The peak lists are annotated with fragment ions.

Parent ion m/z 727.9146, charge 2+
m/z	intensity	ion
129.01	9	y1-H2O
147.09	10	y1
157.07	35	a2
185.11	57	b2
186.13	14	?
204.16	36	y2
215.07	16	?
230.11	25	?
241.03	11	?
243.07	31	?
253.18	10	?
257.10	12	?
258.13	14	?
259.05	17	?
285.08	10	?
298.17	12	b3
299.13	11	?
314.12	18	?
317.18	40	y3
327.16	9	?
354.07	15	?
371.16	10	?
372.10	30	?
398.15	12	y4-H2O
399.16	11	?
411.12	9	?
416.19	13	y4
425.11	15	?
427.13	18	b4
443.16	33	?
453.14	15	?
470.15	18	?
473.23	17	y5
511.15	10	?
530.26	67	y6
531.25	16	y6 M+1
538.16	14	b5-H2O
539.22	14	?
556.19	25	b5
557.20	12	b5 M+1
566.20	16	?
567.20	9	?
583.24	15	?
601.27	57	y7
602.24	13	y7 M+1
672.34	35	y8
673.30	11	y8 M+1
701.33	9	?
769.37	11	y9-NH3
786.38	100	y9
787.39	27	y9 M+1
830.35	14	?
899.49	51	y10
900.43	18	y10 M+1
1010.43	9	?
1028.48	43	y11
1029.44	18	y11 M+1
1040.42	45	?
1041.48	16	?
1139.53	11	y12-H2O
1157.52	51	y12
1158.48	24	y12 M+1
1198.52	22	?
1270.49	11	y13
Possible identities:
1) LAIEEINAAGGVLGK - almost certain, 99%
Chemical formula: C64H111N17O21
Monoisotopic mass: 1453.8140 Da
Intensity explained: 62%
Bonds covered: 13 of 14
Protein match: Extracellular ligand-binding receptor (Tery_0130, Q11A49)
Measured neutral mass: 1453.815 Da

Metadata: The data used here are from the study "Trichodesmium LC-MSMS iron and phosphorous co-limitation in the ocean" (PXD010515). The sample was obtained from Trichodesmium erythraeum IMS101. Sample conditions: strain: IMS101. Proteins were proteolysed with trypsin. The measurements were made on Orbitrap Fusion. Fragment tolerance: 0.5 m/z.